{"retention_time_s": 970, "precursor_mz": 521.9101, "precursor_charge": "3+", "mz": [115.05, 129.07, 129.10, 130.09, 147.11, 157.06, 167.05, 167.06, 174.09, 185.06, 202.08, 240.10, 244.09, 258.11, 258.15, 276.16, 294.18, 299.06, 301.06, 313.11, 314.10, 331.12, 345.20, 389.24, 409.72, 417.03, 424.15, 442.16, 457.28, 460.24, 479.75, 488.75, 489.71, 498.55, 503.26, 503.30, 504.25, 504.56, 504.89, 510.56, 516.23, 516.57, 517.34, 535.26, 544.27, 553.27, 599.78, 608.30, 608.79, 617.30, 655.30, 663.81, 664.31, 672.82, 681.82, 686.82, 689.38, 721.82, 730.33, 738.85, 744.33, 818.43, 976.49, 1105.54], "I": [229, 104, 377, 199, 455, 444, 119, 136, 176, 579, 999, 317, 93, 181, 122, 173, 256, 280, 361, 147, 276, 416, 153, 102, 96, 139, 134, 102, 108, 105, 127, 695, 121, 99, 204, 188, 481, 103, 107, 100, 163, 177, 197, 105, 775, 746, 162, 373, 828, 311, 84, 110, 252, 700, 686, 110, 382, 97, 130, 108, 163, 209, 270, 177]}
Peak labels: 147.11: y1 +K, 276.16: y2 +E, 389.24: y3 +I, 517.34: y4 +K, 689.38: y6 +GD, 345.20: y6^2+, 818.43: y7 +E, 409.72: y7^2+, 460.24: y8^2+ +T, 976.49: y9 +G, 488.75: y9^2+, 1105.54: y10 +E, 553.27: y10^2+, 617.30: y11^2+ +Q, 681.82: y12^2+ +E, 738.85: y13^2+ +N, 202.08: b2 +SN, 331.12: b3 +E, 129.10: y1-H2O, 130.09: y1-NH3, 258.15: y2-H2O, 479.75: y9-H2O^2+, 544.27: y10-H2O^2+, 608.30: y11-H2O^2+, 608.79: y11-NH3^2+, 672.82: y12-H2O^2+, 730.33: y13-NH3^2+, 185.06: b2-NH3, 313.11: b3-H2O, 314.10: b3-NH3, 442.16: b4-NH3, 174.09: a2, 516.23: precursor-NH3^3+, 240.10: int EQ-H2O, 244.09: int NE, 258.11: int EQ, 516.57: precursor-NH3^3+ 13C
Shortlist:
* SNEQEGTEGDKIEK (99%)
Modifications: none; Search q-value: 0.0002; Order not fixed by the main ion series: G9-D10

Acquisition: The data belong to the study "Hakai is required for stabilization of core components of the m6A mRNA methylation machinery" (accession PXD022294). Source species: Drosophila melanogaster. Conditions of this sample: strain: S2R+; material: cells; silac mix: Hakai knockdown (heavy) vs lacZ control knockdown (light), forward. Enzymatic digestion was performed using trypsin. Recorded with HCD fragmentation (instrument: Q Exactive Plus).